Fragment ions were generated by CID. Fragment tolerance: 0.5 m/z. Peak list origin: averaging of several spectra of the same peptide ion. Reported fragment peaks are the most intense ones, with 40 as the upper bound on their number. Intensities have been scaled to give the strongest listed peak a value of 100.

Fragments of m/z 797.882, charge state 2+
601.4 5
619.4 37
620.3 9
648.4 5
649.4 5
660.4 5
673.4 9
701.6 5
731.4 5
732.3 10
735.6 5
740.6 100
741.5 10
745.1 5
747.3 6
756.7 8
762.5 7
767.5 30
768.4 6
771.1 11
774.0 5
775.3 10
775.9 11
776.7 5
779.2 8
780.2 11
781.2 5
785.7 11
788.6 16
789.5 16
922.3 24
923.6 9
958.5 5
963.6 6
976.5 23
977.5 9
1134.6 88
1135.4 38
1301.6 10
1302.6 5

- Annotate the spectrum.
  * 740.6 = y13^2+
* 1134.6 = y10
* 1135.4 = y10 isotope
* 619.4 = y5
* 922.3 = y8
* 976.5 = b9
* 775.3 = y7
* 1301.6 = b12
* 673.4 = b6
* 977.5 = b9 isotope
* 620.3 = y5 isotope
* 1302.6 = b12 isotope
* 731.4 = y13-18^2+
* 958.5 = b9-18
* 660.4 = y12^2+
* 601.4 = y5-18

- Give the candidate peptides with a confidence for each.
  1. DC(cam)GKPDFGVPVEFK (very strong)